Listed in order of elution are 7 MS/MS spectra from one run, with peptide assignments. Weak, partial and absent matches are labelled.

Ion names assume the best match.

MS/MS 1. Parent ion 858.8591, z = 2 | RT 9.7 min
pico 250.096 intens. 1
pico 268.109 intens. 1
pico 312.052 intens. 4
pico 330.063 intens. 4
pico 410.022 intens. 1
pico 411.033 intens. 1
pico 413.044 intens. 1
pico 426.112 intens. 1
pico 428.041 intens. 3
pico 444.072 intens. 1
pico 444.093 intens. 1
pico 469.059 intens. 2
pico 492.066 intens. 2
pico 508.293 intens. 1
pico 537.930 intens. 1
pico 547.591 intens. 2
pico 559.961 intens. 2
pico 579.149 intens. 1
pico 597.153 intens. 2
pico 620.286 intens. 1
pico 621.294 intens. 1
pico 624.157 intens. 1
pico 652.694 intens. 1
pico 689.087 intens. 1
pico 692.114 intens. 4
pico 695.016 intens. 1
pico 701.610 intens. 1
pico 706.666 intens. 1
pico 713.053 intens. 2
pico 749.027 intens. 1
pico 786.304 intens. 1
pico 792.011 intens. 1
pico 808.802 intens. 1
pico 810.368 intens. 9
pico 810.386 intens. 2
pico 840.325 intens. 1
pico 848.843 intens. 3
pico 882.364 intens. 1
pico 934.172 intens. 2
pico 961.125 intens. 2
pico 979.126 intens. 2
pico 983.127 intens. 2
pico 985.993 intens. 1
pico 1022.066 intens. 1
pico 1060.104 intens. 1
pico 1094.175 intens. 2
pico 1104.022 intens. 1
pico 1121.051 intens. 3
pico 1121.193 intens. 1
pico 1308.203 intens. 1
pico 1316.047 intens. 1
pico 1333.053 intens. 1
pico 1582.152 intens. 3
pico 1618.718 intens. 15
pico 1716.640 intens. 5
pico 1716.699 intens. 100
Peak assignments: y5 (620.286) | precursor (1716.699)
Best hit: S(ph)VAGKEDNTDTDQEK 0.45; or SVAGKEDNT(ph)DTDQEK 0.15; or other 0.40
Same sequence; the site is what is uncertain.

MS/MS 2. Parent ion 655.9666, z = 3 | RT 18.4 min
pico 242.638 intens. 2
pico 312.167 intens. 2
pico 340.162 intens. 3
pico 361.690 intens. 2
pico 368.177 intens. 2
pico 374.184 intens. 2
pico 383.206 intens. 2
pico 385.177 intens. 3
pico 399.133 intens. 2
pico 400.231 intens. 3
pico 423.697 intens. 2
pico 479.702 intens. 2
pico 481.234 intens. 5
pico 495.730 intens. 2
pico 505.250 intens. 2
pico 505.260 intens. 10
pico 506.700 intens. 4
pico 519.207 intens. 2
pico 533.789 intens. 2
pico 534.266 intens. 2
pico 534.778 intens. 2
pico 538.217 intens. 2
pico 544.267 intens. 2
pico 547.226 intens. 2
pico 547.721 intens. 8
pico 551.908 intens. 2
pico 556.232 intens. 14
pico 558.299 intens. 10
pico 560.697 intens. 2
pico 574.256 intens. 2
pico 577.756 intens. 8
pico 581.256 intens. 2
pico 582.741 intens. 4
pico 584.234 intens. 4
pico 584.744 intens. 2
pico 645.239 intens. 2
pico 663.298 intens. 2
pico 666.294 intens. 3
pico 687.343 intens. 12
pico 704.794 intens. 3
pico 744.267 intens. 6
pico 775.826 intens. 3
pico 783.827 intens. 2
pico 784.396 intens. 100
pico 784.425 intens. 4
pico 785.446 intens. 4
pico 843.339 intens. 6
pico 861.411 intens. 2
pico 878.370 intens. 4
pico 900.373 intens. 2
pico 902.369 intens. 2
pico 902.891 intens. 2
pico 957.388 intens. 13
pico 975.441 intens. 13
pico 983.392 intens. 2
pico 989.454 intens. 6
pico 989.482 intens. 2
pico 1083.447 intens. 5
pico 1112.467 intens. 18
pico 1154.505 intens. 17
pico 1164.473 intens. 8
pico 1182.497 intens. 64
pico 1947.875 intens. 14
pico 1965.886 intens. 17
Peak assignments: y4 (400.231) | y6 +GT (558.299) | y7 +E (687.343) | y8 +P (784.396) | y11 2+ +PGA (505.260) | b5 (744.267) | b6 +V (843.339) | b8 +GG (957.388) | b10 2+ +PG (556.232) | b11 +A (1182.497) | b13 2+ +PE (704.794) | b15 2+ +GT (783.827) | y4-NH3 (383.206) | b9-NH3 2+ (519.207) | b10-H2O 2+ (547.226) | b10-NH3 2+ (547.721) | b11-H2O (1164.473) | b11-H2O 2+ (582.741) | a11 (1154.505) | precursor (1965.886)
Best hit: TY(ph)RENVGGPGAPEGTPAGR 0.99

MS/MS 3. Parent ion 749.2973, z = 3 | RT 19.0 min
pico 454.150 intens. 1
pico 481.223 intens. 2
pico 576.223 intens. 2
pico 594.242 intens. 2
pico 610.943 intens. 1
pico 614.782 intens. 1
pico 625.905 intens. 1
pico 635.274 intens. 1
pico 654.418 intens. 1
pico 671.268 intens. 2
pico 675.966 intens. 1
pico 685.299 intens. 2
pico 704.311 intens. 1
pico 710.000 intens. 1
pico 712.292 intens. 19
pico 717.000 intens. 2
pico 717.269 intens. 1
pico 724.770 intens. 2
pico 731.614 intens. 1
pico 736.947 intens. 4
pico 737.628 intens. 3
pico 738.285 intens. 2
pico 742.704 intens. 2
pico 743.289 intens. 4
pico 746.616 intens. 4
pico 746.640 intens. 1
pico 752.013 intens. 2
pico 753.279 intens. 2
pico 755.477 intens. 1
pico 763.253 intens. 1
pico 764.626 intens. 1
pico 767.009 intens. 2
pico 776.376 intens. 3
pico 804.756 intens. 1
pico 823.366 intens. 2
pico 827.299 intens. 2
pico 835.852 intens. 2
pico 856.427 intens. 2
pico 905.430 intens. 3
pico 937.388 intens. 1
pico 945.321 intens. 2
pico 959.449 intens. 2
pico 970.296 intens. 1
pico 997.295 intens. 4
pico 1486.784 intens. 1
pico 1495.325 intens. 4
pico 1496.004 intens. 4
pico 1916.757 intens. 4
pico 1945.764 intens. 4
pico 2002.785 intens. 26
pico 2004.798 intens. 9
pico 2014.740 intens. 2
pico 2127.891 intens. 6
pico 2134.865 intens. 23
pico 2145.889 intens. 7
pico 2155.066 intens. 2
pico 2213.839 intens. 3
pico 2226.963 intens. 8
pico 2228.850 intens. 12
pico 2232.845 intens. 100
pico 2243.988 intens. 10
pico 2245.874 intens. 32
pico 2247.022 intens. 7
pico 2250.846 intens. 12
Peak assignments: y8 (776.376) | y9 +E (905.430) | y15 2+ (823.366) | y17 +GY(ph) (1945.764) | y18 +G (2002.785) | b8 (970.296) | precursor-H2O 3+ (743.289) | precursor (2245.874)
Best hit: DQGGY(ph)TMHQDQEGDTDAGLK 0.90

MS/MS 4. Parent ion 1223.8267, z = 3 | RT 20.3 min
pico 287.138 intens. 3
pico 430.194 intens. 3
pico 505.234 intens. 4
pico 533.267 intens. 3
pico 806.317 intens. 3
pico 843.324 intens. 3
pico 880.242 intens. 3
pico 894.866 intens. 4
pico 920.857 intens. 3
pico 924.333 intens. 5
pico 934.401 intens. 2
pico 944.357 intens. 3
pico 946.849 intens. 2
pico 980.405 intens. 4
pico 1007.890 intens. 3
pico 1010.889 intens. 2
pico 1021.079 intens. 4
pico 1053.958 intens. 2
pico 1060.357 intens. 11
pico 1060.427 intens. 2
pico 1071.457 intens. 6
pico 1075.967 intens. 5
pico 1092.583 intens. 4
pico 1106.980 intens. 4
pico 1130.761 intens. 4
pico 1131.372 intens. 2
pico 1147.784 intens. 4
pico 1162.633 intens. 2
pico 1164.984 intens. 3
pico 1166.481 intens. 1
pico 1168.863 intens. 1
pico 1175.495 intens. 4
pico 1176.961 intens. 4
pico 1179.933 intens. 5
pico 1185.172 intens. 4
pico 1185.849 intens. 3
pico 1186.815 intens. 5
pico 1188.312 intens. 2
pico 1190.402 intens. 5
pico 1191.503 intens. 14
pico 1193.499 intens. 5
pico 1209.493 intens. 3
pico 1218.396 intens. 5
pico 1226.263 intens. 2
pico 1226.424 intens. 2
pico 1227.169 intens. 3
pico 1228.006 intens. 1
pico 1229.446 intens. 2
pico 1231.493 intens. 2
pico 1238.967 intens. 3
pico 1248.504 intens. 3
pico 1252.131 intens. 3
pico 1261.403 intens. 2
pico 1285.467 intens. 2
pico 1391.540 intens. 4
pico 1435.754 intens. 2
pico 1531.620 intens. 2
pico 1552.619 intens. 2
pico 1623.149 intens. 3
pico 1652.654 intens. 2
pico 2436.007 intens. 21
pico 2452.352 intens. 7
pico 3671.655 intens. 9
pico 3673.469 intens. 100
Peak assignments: y5 (505.234) | y8 +GDE (806.317) | y10 +SS(ph) (1060.357) | y11 +A (1131.372) | y13 +PG (1285.467) | y21 2+ (1007.890) | y25 2+ (1179.933) | y35 3+ (1147.784) | b21 2+ (1071.457) | b22 2+ +A (1106.980) | y20-H3PO4 2+ (894.866)
Best hit: VEEAEGHTEVTEAEGSQGTAEADGPGASS(ph)GDEDASGR 0.45; or VEEAEGHTEVTEAEGSQGTAEADGPGAS(ph)SGDEDASGR 0.45
Same sequence; the site is what is uncertain.

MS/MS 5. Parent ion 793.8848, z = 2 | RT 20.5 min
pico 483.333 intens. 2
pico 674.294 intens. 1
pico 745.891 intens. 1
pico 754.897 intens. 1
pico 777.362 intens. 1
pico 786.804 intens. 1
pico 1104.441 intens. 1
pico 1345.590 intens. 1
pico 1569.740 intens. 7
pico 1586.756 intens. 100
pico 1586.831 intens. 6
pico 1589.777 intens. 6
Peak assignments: y9 (1104.441) | y12 +AAV (1345.590) | b5 (483.333) | precursor (1586.756)
Best hit: KLAAVTY(ph)NGVDNNK 0.50; or KLAAVT(ph)YNGVDNNK 0.05; or other 0.45
Same sequence; the site is what is uncertain.

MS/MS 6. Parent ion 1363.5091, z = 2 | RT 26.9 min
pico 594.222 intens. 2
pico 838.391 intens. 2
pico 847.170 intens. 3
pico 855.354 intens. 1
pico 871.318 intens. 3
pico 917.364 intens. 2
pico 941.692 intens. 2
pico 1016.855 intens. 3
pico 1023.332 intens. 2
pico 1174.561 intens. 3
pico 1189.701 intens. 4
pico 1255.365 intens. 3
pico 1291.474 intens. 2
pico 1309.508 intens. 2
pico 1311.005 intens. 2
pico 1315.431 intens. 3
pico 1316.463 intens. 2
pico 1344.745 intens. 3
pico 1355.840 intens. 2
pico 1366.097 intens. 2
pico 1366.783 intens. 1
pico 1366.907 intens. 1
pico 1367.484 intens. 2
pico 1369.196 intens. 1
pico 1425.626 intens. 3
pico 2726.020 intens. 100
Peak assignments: y9 (917.364) | y27 2+ (1291.474) | b7 (594.222) | b10 +GGY (871.318) | precursor (2726.020)
Best hit: GSYGGGDGGYNGFGGDGGNYGGGPGY(ph)SSR 0.25; or GSYGGGDGGYNGFGGDGGNYGGGPGYS(ph)SR 0.15; or GSYGGGDGGYNGFGGDGGNYGGGPGYSS(ph)R 0.15; or other 0.45
Same sequence; the site is what is uncertain.

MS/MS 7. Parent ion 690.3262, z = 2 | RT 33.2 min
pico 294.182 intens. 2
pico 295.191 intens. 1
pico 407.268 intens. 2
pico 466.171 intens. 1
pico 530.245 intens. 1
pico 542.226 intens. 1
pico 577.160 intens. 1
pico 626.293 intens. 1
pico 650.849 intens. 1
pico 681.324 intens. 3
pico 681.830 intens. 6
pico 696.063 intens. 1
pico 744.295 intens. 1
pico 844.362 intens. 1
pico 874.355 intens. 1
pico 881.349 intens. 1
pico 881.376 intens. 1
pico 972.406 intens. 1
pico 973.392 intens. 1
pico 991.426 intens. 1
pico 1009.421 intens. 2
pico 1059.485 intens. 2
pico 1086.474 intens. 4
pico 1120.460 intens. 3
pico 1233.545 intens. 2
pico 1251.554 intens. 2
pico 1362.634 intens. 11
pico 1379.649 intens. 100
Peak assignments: y2 +FK (294.182) | y3 +L (407.268) | y7 (1009.421) | y9 +LE (1251.554) | b7 (973.392) | b8 +L (1086.474) | b9 +F (1233.545) | y7-H2O (991.426) | y8-H2O (1120.460) | precursor-H2O 2+ (681.324) | precursor (1379.649)
Best hit: KLEEY(ph)ETLFK 0.90

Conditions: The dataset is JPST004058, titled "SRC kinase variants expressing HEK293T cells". Source organism: Homo sapiens. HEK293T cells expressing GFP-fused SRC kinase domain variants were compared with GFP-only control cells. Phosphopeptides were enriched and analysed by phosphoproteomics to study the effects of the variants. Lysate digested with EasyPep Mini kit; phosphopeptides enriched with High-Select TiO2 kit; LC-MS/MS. Sample conditions: strain: HEK293T; material: cell lysate; extract: TiO2 phosphopeptide enrichment. The protease here was trypsin.